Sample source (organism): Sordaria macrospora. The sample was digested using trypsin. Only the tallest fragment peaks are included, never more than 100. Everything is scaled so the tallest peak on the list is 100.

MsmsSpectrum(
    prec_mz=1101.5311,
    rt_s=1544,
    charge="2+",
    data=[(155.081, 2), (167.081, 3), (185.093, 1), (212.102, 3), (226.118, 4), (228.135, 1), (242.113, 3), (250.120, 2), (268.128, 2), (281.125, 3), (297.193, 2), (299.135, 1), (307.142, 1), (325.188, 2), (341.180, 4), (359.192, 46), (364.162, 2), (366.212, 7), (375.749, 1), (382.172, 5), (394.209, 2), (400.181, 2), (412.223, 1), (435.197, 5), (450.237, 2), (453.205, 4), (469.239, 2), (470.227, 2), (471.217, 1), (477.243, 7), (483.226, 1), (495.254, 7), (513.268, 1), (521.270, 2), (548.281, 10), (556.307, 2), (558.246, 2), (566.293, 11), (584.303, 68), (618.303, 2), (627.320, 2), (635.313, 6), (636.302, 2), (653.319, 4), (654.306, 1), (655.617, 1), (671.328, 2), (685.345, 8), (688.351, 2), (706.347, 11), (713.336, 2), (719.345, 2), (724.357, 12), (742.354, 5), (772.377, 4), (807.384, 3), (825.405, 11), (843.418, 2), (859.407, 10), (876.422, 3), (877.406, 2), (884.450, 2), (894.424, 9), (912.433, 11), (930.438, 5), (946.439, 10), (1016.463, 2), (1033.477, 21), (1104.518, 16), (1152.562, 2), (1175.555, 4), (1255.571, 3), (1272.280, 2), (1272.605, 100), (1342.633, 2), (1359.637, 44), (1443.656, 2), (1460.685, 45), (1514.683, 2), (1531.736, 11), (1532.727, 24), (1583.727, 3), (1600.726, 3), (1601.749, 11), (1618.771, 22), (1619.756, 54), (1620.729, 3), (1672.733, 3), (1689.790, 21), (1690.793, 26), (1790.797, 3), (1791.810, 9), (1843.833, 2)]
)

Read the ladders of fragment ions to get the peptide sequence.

Charge 2+ and m/z 1101.5311 put the neutral mass of the precursor at 2201.048 Da.

y ions in order from the C-terminus, measured from water plus a proton (19.018):
y 359.192: +340.174 = a gap of unknown composition
y 685.345: +326.153 = a gap of unknown composition
y 772.377: +87.032 = S
y 859.407: +87.030 = S
y 946.439: +87.032 = S
y 1033.477: +87.038 = S
y 1104.518: +71.041 = A
y 1175.555: +71.037 = A
y 1272.605: +97.050 = P
y 1359.637: +87.032 = S
y 1460.685: +101.048 = T
y 1531.736: +71.051 = A
y 1689.790: +158.054 = possibly A + S, or G + T
End of the y ladder to MH+: 512.26 = a gap of unknown composition

b series, read from the N-terminus, starting from a proton (1.007):
b 228.135: +227.128 = possibly A + R, or L/I + N, or Q + V
b 325.188: +97.053 = P
b 412.223: +87.035 = S
b 513.268: +101.045 = T
b 584.303: +71.035 = A
b 671.328: +87.025 = S
b 843.418: +172.090 = possibly A + T
b 930.438: +87.020 = S
b 1843.833: +913.395 = a gap of unknown composition
From the last b ion up to MH+ less water: 340.21 = a gap of unknown composition

Together the steps give [gap 227.128]PSTASATSPAASSSS[gap 326.153][gap 340.174], with each open stretch written as its mass.

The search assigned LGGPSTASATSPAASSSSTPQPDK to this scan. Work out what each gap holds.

- LGG: calculated 227.127, observed 227.128
- TPQ: calculated 326.159, observed 326.153
- PDK: calculated 340.175, observed 340.174
Calculated mass 2201.045 Da; observed 2201.048 Da.

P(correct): 0.99
Fragment matches:
155.081 → int GP
167.081 → int PS-H2O
185.093 → int PS
212.102 → int GGP
226.118 → int PQ
228.135 → b3
242.113 → int GPS
297.193 → a4
299.135 → int GGPS
325.188 → b4
341.180 → y3-H2O
359.192 → y3
394.209 → b5-H2O
412.223 → b5
469.239 → y4-H2O
470.227 → y4-NH3
495.254 → b6-H2O
513.268 → b6
556.307 → a7
566.293 → b7-H2O
584.303 → b7
653.319 → b8-H2O
671.328 → b8
685.345 → y6
724.357 → b9-H2O
772.377 → y7
825.405 → b10-H2O
843.418 → b10
859.407 → y8
912.433 → b11-H2O
930.438 → b11
946.439 → y9
1016.463 → y22^2
1033.477 → y10
1104.518 → y11
1175.555 → y12
1255.571 → y13-NH3
1272.605 → y13
1342.633 → y14-NH3
1359.637 → y14
1443.656 → y15-NH3
1460.685 → y15
1514.683 → y16-NH3
1531.736 → y16
1600.726 → b19-H2O
1601.749 → y17-NH3
1618.771 → b19
1672.733 → y18-NH3
1689.790 → y18
1690.793 → y18 isotope
1843.833 → b21